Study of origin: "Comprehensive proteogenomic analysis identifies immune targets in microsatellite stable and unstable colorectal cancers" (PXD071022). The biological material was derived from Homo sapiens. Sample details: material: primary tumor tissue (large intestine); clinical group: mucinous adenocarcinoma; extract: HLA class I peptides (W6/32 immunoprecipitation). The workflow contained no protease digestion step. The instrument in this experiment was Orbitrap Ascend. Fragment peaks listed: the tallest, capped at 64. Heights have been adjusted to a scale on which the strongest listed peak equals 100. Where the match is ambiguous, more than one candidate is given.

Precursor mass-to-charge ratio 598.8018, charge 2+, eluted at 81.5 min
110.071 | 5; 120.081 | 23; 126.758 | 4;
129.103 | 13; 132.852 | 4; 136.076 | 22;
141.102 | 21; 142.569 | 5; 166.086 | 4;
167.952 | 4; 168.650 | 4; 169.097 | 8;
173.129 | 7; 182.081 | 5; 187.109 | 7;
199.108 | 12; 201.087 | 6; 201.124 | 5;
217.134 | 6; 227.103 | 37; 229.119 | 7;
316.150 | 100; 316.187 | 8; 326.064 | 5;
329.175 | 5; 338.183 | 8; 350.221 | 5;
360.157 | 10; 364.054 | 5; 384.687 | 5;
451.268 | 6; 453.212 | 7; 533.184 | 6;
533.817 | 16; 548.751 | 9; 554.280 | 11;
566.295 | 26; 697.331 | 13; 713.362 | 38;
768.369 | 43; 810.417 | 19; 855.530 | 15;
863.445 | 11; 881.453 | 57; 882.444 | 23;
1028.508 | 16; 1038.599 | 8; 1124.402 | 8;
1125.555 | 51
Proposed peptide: APFDTVHIPEA (confidence 99%)
Modified residues: none; Chemical formula: C55H81N13O17; Monoisotopic mass: 1195.5873 Da; Error: +1.4 ppm; Intensity explained: 66%; Backbone bonds with an ion: 6 of 10; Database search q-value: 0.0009; Protein's organism: Homo sapiens; Measured neutral mass: 1195.589 Da; Order not fixed by the main ion series: F3-V6, P9-E10
Matched peaks: 110.071: H immonium, 120.081: F immonium, 141.102: a2, 169.097: b2, 173.129: int. TV-CO, 199.108: int. PE-CO, 201.087: y2-H2O, 201.124: int. TV, 227.103: int. PE, 316.150: y3, 338.183: int. TVH, 350.221: int. VHI, 360.157: int. PFD, 384.687: b7(2+), 451.268: int. TVHI, 453.212: int. DTVH, 554.280: b10(2+), 566.295: y5, 697.331: int. PFDTVH, 768.369: b7, 863.445: b8-H2O, 881.453: b8, 1028.508: y9, 1125.555: y10